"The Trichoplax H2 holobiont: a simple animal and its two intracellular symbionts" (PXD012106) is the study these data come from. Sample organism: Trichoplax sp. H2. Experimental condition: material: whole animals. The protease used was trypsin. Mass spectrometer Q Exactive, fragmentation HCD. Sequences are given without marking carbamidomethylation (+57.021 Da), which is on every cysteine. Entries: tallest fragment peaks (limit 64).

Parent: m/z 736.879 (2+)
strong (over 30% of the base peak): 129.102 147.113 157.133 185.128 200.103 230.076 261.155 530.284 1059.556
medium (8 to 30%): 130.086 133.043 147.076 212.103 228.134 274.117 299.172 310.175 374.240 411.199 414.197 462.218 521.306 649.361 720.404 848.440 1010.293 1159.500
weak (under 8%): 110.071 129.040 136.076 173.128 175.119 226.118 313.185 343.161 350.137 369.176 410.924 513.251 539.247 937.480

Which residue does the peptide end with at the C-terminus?
K = lysine.

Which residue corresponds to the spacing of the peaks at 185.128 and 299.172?
The residue mass of asparagine (N) is 114.043, which matches the gap of 114.044.

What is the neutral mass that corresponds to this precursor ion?
The expression (m/z − 1.00728) × 2 evaluates to 1471.743 Da.

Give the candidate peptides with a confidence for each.
ALNDPNQAQFLNK
Posterior probability: 99%
Not ruled out: none in contention

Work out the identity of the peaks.
129.102 y1-18 | 130.086 y1-17 | 147.113 y1 | 157.133 a2 | 185.128 b2 | 200.103 internal-QA | 212.103 internal-PN | 228.134 internal-LN | 230.076 internal-ND | 261.155 y2 | 299.172 b3 | 343.161 internal-LND | 374.240 y3 | 411.199 internal-PNQA | 414.197 b4 | 521.306 y4 | 530.284 y9^2+ | 649.361 y5 | 720.404 y6 | 1059.556 y9

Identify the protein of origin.
Xaa-Pro dipeptidase (TRIADDRAFT_23568, B3RVN9, Trichoplax adhaerens), residues 417 to 429.

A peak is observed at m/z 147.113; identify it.
The peak at m/z 147.113 is assigned to y1, which represents the last residue (K), charge 1+.

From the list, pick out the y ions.
y1, y2, y3, y4, y5, y6 and y9.

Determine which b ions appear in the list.
b2, b3 and b4.